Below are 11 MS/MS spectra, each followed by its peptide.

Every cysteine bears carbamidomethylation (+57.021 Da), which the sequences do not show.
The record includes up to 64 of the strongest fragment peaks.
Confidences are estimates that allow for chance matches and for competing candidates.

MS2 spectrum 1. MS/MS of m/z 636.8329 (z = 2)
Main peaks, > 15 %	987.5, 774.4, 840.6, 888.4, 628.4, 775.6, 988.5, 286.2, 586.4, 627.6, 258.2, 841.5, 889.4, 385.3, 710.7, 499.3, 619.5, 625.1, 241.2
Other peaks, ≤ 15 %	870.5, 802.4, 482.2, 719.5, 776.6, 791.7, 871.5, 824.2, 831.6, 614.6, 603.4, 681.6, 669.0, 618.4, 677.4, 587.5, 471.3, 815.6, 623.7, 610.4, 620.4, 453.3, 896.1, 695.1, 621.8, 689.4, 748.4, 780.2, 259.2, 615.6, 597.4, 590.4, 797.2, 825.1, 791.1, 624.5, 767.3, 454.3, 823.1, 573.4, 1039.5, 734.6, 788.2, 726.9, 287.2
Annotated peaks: y6 = 590.4; y7 = 677.4; y8 = 774.4; y9 = 888.4; y10 = 987.5; b2 = 286.2; b3 = 385.3; b4 = 499.3; b10 = 1039.5; y6-17 = 573.4; y9-18 = 870.5; b4-17 = 482.2; a2 = 258.2; a4 = 471.3; y8 M+1 = 775.6; y9 M+1 = 889.4; y10 M+1 = 988.5
Candidates, best first: {"WVVNPSGGLESK": 0.99}
Chemical formula: C57H89N15O18
Explained intensity: 49%

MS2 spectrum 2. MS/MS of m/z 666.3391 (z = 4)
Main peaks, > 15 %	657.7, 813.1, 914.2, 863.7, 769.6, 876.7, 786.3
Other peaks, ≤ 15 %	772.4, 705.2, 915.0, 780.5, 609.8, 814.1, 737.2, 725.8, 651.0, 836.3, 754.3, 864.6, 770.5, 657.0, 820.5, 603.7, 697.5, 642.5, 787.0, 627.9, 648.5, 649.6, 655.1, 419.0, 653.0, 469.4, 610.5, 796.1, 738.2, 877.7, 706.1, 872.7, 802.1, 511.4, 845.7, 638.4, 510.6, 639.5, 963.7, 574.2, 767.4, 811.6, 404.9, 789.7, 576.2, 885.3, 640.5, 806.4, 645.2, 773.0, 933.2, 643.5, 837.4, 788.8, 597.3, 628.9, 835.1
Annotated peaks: y8 = 780.5; y14(2+) = 705.2; y15(2+) = 769.6; y16(2+) = 813.1; y17(2+) = 863.7; y18(2+) = 914.2; y18(3+) = 609.8; b6 = 574.2; b7 = 737.2; b8 = 836.3; b7 M+1 = 738.2; b8 M+1 = 837.4
Candidates, best first: {"MKDAGAYVTTSESMLLALVGGASHPR": 0.90}
Chemical formula: C114H188N32O37S2
Explained intensity: 31%

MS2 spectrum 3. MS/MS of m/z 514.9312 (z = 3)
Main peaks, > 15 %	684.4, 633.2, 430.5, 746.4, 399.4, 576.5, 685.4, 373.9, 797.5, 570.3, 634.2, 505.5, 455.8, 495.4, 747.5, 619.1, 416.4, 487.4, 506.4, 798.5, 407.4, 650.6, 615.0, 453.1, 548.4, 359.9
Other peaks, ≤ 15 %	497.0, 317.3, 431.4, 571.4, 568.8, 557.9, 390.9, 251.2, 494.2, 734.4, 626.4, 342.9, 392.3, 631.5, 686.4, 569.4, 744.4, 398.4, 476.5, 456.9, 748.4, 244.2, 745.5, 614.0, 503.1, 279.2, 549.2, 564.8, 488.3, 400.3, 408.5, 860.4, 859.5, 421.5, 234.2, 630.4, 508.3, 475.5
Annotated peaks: y2 = 244.2; y3 = 407.4; y4 = 570.3; y5 = 684.4; y5(2+) = 342.9; y6 = 797.5; y6(2+) = 399.4; y7(2+) = 455.8; y10(2+) = 626.4; b5(2+) = 317.3; b6 = 746.4; b6(2+) = 373.9; b7 = 859.5; b7(2+) = 430.5; b8(2+) = 487.4; b10(2+) = 650.6; y9(2+) or b9(2+) = 568.8; y3 M+1 = 408.5; y4 M+1 = 571.4; y5 M+1 = 685.4; b6 M+1 = 747.5; y6 M+1 = 798.5
Candidates, best first: {"YKDPEIINYYPK": 0.99}
Chemical formula: C74H107N15O21
Explained intensity: 51%

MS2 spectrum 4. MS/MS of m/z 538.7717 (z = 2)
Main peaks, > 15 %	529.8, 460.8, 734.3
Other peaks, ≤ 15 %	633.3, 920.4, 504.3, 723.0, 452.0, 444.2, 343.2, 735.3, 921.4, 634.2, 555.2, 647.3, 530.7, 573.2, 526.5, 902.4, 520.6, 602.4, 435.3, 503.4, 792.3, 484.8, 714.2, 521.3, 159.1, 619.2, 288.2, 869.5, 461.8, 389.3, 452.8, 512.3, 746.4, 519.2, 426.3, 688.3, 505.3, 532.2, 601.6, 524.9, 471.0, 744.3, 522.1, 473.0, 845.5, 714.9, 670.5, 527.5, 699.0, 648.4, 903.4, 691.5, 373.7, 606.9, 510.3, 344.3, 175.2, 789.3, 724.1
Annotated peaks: y2 = 288.2; y4 = 504.3; y5 = 633.3; y6 = 734.3; y7 = 920.4; y7(2+) = 460.8; b3 = 343.2; b4 = 444.2; b5 = 573.2; b5-18 = 555.2; precursor-18(2+) = 529.8; immonium W = 159.1; y4 M+1 = 505.3; y5 M+1 = 634.2; y6 M+1 = 735.3; y7 M+1 = 921.4
Candidates, best first: {"GVWTEDTLR": 0.99}
Chemical formula: C47H73N13O16
Explained intensity: 75%

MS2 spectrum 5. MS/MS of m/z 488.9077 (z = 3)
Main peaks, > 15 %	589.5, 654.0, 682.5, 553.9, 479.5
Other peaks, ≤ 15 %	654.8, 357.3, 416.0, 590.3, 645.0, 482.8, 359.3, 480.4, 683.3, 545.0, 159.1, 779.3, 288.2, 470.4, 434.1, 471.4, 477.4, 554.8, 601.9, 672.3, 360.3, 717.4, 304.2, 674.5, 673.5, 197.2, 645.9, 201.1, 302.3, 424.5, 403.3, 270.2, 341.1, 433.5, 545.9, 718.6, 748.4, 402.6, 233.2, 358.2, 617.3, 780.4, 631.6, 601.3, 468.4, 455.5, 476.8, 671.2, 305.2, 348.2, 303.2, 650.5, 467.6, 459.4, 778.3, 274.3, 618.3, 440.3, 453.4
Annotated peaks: y6 = 717.4; y7(2+) = 416.0; y9(2+) = 553.9; y10(2+) = 589.5; y11(2+) = 654.0; y12(2+) = 682.5; b2 = 159.1; b3 = 288.2; b7 = 748.4; y11-18(2+) = 645.0; b4-18 = 341.1; y6(2+) or b4 = 359.3
Candidates, best first: {"TGEAEFINNEGKR": 0.99}
Chemical formula: C61H97N19O23
Explained intensity: 59%

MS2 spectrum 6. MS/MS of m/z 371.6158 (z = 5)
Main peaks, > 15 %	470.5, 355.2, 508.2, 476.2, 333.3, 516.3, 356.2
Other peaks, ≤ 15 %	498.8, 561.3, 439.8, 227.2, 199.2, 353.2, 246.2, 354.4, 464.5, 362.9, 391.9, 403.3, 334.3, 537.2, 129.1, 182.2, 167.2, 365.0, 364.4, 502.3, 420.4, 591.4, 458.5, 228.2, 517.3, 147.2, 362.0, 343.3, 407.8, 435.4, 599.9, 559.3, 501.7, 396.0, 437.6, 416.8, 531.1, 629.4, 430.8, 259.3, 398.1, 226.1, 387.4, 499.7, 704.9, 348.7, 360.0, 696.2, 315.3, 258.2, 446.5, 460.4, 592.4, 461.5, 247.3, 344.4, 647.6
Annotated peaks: y1 = 147.2; y2 = 246.2; y3 = 333.3; y5 = 561.3; y8(2+) = 458.5; y9(3+) = 355.2; y12(3+) = 476.2; b13(3+) = 508.2; b8(2+) or b12(3+) = 470.5
Candidates, best first: {"VKLSVHQFKPEDISVK": 0.99}
Chemical formula: C85H140N22O24
Explained intensity: 58%

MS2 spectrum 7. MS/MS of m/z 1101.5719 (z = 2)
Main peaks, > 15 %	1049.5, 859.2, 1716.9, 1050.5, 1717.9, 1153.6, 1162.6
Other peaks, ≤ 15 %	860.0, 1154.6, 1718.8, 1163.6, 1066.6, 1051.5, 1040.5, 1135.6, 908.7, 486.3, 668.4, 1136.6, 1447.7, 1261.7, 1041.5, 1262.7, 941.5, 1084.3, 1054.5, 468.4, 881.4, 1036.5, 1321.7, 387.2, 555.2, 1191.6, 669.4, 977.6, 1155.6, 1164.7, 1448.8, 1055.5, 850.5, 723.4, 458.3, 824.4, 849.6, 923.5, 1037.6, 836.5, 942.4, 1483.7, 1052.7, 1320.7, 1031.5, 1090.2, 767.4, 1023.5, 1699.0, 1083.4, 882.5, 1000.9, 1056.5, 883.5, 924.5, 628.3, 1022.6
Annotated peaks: y6 = 723.4; y7 = 824.4; y8 = 881.4; y10 = 1049.5; y11 = 1162.6; y12 = 1261.7; y13 = 1447.7; y16 = 1716.9; y16(2+) = 859.2; y17(2+) = 908.7; b4 = 387.2; b5 = 486.3; b9 = 941.5; b10 = 1040.5; b11 = 1153.6; b13 = 1321.7; y10-18 = 1031.5; b5-18 = 468.4; b9-18 = 923.5; b10-18 = 1022.6; b11-18 = 1135.6; a5 = 458.3; y8 M+1 = 882.5; b9-18 M+1 = 924.5; b9 M+1 = 942.4; b10 M+1 = 1041.5; y10 M+1 = 1050.5; b11 M+1 = 1154.6; y11 M+1 = 1163.6; y12 M+1 = 1262.7; y13 M+1 = 1448.8; y16 M+1 = 1717.9
Candidates, best first: {"VSSLVPGDWVIPAGTGFGTWR": 0.90}
Chemical formula: C103H152N26O28
Explained intensity: 79%

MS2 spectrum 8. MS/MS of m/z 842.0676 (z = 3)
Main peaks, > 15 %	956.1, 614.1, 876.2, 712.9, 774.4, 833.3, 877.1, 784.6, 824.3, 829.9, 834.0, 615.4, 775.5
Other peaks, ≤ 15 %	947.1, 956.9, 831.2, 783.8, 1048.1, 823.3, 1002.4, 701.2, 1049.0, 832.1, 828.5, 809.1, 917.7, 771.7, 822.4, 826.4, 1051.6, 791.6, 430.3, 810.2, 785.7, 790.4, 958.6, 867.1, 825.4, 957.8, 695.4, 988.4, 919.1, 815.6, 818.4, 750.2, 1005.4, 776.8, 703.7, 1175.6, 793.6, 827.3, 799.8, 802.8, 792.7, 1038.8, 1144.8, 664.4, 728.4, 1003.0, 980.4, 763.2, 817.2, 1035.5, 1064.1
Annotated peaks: y4 = 430.3; y6 = 614.1; y7 = 774.4; b15(2+) = 783.8; b17(2+) = 876.2; b18(2+) = 956.1; b20(2+) = 1048.1; b23(2+) = 1175.6; b9-18 = 988.4; b16-18(2+) = 831.2; y7 M+1 = 775.5
Candidates, best first: {"HVPVIQCGDSSSADLIACPSPSAR": 0.90}
Chemical formula: C104H170N32O37S2
Explained intensity: 42%

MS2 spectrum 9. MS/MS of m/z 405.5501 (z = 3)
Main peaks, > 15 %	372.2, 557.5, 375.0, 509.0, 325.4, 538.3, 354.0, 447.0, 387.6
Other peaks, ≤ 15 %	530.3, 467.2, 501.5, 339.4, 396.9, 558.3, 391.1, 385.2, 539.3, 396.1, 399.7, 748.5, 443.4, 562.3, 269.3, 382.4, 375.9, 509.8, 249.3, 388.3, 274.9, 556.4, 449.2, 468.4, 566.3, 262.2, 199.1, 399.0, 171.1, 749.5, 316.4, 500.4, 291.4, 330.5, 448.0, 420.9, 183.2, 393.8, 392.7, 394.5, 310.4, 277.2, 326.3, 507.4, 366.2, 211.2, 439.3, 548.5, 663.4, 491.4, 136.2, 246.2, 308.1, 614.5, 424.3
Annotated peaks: y2 = 262.2; y4 = 538.3; y6 = 748.5; y7(2+) = 443.4; y8(2+) = 509.0; y9(2+) = 557.5; y9(3+) = 372.2; b2 = 199.1; b4 = 467.2; b6(2+) = 339.4; b7(2+) = 420.9; b4-18 = 449.2; a2 = 171.1; y6(2+) or y3 = 375.0; precursor-18(3+) = 399.7; b4 M+1 = 468.4; y4 M+1 = 539.3; y6 M+1 = 749.5
Candidates, best first: {"TPMHPIYISR": 0.99}
Chemical formula: C55H87N15O14S
Explained intensity: 56%

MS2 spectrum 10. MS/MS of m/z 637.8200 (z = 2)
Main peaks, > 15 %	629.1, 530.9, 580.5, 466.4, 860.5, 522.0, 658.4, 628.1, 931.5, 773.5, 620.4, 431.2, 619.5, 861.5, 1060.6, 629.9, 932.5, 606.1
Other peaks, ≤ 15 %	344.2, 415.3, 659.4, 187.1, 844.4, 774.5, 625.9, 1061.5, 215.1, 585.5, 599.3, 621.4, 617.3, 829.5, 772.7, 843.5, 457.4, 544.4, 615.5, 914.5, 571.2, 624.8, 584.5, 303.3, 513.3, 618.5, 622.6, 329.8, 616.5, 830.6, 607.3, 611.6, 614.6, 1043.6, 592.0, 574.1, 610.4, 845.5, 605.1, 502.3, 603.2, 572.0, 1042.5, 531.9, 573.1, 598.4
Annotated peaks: y2 = 303.3; y4 = 544.4; y5 = 658.4; y5(2+) = 329.8; y6 = 773.5; y7 = 860.5; y8 = 931.5; y8(2+) = 466.4; y9 = 1060.6; y9(2+) = 530.9; y10(2+) = 580.5; b2 = 215.1; b3 = 344.2; b4 = 415.3; b5 = 502.3; b6 = 617.3; b8 = 844.4; y7-17 = 843.5; y8-17 = 914.5; y9-18 = 1042.5; y9-17 = 1043.6; y9-18(2+) = 522.0; b6-18 = 599.3; a2 = 187.1; y3 or y7(2+) = 431.2; precursor-18(2+) = 629.1; y5 M+1 = 659.4; y6 M+1 = 774.5; b8 M+1 = 845.5; y7 M+1 = 861.5; y8 M+1 = 932.5; y9 M+1 = 1061.5
Candidates, best first: {"DVEASDNIQKR": 0.99}
Chemical formula: C51H87N17O21
Explained intensity: 72%

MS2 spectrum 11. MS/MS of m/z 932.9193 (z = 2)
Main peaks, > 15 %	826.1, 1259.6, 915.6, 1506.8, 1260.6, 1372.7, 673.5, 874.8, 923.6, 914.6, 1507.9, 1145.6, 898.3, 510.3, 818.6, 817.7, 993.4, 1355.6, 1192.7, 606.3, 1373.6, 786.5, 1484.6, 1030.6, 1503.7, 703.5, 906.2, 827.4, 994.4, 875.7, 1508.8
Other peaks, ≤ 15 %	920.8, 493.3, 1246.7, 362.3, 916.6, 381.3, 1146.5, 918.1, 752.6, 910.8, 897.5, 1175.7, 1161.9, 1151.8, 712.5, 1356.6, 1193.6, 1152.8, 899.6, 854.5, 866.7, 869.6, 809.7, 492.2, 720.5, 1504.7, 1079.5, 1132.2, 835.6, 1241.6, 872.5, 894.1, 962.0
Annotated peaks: y3 = 381.3; y4 = 510.3; y5 = 673.5; y6 = 786.5; y7 = 915.6; y8 = 1030.6; y9 = 1145.6; y10 = 1259.6; y11 = 1372.7; y12 = 1503.7; y12(2+) = 752.6; y13(2+) = 826.1; b3 = 362.3; b4 = 493.3; b5 = 606.3; b6 = 720.5; b7 = 835.6; b9 = 1079.5; b10 = 1192.7; b11 = 1355.6; b12 = 1484.6; y7-18 = 897.5; y10-18 = 1241.6; precursor-18(2+) = 923.6; y7 M+1 = 916.6; y9 M+1 = 1146.5; b10 M+1 = 1193.6; y10 M+1 = 1260.6; b11 M+1 = 1356.6; y11 M+1 = 1373.6; y12 M+1 = 1504.7
Candidates, best first: {"DVFMLNDDELYESFK": 0.99}
Chemical formula: C84H121N17O29S
Explained intensity: 58%

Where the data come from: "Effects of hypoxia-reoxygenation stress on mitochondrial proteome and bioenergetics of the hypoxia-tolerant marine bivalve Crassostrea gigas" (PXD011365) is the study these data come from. The sample was taken from Magallana gigas. For digestion, trypsin was used. MS2 resolution: low (0.5 m/z tolerance).